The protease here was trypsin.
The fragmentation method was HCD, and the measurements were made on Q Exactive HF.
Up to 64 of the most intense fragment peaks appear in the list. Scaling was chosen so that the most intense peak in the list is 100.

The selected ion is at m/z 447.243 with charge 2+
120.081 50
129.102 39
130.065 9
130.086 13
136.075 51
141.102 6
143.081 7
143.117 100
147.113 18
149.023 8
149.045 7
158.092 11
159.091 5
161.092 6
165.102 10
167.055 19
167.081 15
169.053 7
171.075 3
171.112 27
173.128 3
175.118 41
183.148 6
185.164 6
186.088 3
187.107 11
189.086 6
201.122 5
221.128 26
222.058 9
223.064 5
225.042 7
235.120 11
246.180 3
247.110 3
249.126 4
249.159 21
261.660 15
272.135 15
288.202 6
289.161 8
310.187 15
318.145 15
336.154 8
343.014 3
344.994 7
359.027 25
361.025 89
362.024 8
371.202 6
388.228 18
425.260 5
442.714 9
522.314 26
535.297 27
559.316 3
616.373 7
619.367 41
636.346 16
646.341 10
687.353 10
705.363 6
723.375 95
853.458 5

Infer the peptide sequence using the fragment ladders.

Converting the precursor at m/z 447.243 (2+) to neutral mass gives 892.471 Da.

The y series is read from the C-terminus and starts from water plus a proton (19.018):
y1 175.118: +156.100 = R
y2 289.161: +114.043 = N
y3 388.228: +99.067 = V
y4 535.297: +147.069 = F
y5 636.346: +101.049 = T
y6 723.375: +87.029 = S
The gap from the last y ion to the whole peptide (MH+) is 170.10, which corresponds to possibly A + V, or G + L/I (order not shown)

Together the steps give (170.10 Da)STFVNR, with each open stretch written as its mass.

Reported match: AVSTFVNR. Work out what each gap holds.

170.10 Da is AV, whose residues add up to 170.106.
Whole peptide: calculated 892.477 Da, measured 892.471.

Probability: 0.99
Labelled peaks:
| m/z | ion |
|---|---|
| 120.081 | immonium F |
| 143.117 | a2 |
| 158.092 | y1-NH3 |
| 171.112 | b2 |
| 175.118 | y1 |
| 272.135 | y2-NH3 |
| 289.161 | y2 |
| 318.145 | internal STF-H2O |
| 336.154 | internal STF |
| 371.202 | y3-NH3 |
| 388.228 | y3 |
| 535.297 | y4 |
| 636.346 | y5 |
| 705.363 | y6-H2O |
| 723.375 | y6 |